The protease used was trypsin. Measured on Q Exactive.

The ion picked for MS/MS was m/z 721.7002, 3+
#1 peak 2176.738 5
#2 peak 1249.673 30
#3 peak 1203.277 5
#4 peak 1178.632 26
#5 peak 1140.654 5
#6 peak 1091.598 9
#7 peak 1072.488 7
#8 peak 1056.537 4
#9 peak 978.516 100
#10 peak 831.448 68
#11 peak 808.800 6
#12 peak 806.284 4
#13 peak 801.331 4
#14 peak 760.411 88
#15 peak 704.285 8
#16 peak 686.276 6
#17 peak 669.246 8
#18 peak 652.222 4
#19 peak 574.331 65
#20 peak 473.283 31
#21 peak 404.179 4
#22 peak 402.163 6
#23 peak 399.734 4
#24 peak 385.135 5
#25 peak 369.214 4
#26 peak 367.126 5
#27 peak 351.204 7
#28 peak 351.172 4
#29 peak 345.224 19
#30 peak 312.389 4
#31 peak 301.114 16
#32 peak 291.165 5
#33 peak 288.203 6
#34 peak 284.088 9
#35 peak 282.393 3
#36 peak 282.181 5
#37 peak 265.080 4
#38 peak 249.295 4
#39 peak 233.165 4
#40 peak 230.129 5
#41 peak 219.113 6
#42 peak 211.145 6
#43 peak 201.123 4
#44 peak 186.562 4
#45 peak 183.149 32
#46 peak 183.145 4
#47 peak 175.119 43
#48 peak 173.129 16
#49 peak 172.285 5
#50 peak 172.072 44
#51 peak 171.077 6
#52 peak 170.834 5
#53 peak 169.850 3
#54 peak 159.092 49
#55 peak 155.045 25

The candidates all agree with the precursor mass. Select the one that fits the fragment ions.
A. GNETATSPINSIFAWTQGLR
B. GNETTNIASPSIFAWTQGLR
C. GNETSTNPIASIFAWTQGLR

GNETSTNPIASIFAWTQGLR, candidate C.

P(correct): 0.99
Identified fragments: y1 at 175.12, y2 at 288.20, y3 at 345.22, y4 at 473.28, y5 at 574.33, y6 at 760.41, y7 at 831.45, y8 at 978.52, y9 at 1091.60, y10 at 1178.63, y11 at 1249.67, b2 at 172.07, b3 at 301.11, b4 at 402.16, b7 at 704.29, b8 at 801.33, b11 at 1072.49, b2-17 at 155.05, b3-17 at 284.09, b4-17 at 385.14, b7-18 at 686.28, internal SI-28 at 173.13, internal PI-28 at 183.15, internal SI at 201.12, internal PI at 211.15, internal FA at 219.11, internal PIA at 282.18, internal PIAS at 369.21, internal TSTN at 404.18, imm W at 159.09